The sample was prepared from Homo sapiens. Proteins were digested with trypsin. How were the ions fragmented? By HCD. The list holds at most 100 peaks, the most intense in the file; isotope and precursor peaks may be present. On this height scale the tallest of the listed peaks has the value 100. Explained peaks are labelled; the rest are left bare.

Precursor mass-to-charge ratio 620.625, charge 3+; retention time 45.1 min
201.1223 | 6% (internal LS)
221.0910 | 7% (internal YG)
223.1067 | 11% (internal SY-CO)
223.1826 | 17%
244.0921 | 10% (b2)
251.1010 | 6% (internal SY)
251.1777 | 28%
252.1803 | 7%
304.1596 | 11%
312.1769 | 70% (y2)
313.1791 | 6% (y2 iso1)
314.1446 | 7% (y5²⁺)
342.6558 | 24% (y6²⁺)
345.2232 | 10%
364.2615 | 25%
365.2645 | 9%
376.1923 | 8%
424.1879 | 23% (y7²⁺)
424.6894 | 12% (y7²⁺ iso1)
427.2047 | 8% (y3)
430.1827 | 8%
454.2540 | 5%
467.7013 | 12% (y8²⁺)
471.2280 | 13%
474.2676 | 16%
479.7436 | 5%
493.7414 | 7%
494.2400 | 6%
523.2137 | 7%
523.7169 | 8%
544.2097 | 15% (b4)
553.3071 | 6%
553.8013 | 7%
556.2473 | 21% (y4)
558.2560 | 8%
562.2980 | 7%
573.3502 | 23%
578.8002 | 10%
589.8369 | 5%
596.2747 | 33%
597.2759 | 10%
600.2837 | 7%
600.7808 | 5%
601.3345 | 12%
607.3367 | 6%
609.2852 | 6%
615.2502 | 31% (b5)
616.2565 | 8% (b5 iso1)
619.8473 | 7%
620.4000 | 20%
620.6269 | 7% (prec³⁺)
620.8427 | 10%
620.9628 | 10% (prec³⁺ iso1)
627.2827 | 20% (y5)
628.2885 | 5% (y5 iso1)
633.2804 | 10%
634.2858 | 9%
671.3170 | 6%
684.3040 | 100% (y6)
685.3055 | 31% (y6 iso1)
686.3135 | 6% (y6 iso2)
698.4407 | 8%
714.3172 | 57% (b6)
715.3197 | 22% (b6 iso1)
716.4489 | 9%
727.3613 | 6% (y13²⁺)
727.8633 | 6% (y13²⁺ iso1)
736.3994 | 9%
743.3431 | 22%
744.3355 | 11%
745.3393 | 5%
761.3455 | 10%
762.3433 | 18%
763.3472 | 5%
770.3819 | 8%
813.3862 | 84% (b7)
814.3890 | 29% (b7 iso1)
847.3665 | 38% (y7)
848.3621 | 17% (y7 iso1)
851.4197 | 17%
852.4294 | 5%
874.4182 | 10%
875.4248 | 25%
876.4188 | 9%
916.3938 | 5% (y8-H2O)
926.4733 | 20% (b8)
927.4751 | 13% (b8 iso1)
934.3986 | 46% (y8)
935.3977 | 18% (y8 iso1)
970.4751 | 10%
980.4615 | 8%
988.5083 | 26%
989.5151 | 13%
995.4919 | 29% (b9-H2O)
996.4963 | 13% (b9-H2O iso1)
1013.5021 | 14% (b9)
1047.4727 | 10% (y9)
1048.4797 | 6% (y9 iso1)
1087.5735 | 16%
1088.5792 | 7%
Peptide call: [Carbamyl]-EAYHAVVLSYGAEDHR - high
Mods: carbamylation on the N-terminus; Elemental formula: C81H118N24O27; Calculated monoisotopic mass: 1858.8598 Da; Matched intensity: 58%; Cleavages seen: 13 of 15; Species: Homo sapiens